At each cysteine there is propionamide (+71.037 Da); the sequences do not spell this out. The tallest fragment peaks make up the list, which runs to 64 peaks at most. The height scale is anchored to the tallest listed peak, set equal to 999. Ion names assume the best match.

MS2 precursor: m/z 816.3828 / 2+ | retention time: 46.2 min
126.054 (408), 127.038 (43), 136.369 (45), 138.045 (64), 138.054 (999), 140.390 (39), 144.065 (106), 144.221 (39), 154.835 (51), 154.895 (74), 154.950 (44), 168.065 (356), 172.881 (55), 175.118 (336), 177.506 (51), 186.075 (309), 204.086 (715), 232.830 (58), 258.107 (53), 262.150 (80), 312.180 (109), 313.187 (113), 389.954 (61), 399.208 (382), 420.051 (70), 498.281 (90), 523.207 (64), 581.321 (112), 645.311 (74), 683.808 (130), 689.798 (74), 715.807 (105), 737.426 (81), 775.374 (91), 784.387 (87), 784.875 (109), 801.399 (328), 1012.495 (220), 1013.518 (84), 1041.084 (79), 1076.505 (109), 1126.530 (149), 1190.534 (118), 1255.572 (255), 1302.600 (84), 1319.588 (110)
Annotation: 175.118 = y1 | 312.180 = y2 | 399.208 = y3 | 498.281 = y4 | 645.311 = y5 | 801.399 = y7 | 1076.505 = y9 | 1190.534 = y10 | 1319.588 = y11 | 313.187 = b3 | 784.387 = y7-NH3 | 1012.495 = y9-CH4SO | 1126.530 = y10-CH4SO | 1255.572 = y11-CH4SO | 715.807 = y12-NH3 2+ | 1302.600 = b12-H2O
Best hit: LAQENGW(+31.99)GVM(+15.99)VSHR, fairly confident, 90%
Modifications: dioxidation on W7 and oxidation on M10 | Theoretical neutral mass: 1630.7522 Da | Precursor mass error: -0.7 ppm | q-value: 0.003 | Order not fixed by the main ion series: L1-Q3, G6-W7, G8-V9

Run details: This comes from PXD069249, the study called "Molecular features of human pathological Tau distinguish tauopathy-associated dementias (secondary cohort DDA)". Derived from Homo sapiens. The peptides result from digestion with trypsin. Spectra were acquired by HCD fragmentation; the instrument was Q Exactive HF.